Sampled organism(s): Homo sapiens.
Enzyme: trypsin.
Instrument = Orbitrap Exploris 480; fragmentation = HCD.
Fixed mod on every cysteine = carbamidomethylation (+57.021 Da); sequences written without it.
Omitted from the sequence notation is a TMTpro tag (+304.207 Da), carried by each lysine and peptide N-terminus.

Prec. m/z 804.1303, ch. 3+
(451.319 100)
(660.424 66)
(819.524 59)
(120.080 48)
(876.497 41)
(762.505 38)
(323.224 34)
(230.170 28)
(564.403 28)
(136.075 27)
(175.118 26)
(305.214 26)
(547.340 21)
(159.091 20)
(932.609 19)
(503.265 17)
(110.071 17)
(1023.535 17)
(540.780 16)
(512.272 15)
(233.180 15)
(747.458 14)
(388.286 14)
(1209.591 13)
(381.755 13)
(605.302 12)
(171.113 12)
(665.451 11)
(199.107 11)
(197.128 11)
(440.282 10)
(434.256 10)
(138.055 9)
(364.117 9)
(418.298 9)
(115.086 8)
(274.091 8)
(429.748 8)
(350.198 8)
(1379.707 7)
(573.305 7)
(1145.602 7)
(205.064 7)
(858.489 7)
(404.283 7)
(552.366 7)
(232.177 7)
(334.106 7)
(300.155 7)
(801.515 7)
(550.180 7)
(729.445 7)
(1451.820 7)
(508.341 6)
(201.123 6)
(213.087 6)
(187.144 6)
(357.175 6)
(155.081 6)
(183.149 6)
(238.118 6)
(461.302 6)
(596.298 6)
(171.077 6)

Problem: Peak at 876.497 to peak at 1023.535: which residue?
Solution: Taking the difference yields 147.038, in agreement with methionine (M) with oxidation, residue mass 147.035.

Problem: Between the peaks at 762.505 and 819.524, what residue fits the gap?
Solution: gap=57.019; residue=glycine (G); residue mass=57.021

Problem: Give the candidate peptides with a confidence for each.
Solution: EIISEM[Oxidation]GELGVLGPTIK
Posterior probability: 99%

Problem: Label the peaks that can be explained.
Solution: 451.32: y1; 660.42: b3; 819.52: y5; 876.50: b5; 762.51: y4; 564.40: y2; 305.21: cleaved tag; 547.34: b2; 932.61: y6; 1023.54: b6; 747.46: b4; 1209.59: b8; 381.76: y4++; 171.11: LG internal; 665.45: y3; 199.11: PT internal; 434.26: b1; 364.12: SEM[Oxidation] internal; 1379.71: b10; 1145.60: b8-CH4SO; 205.06: M[Oxidation]G internal; 858.49: b5-H2O; 334.11: EM[Oxidation]G internal; 300.16: GEL internal; 801.52: y5-H2O; 729.45: b4-H2O; 201.12: IS internal; 357.18: GELG internal; 155.08: GP internal

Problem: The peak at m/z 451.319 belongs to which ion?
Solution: The ion at m/z 451.319 is y1, corresponding to the last residue (K), charge 1+.

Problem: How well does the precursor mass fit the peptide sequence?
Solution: theoretical_mz=804.1301; error=+0.2 ppm.

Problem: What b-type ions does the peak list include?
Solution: b1, b2, b3, b4, b5, b6, b8 and b10.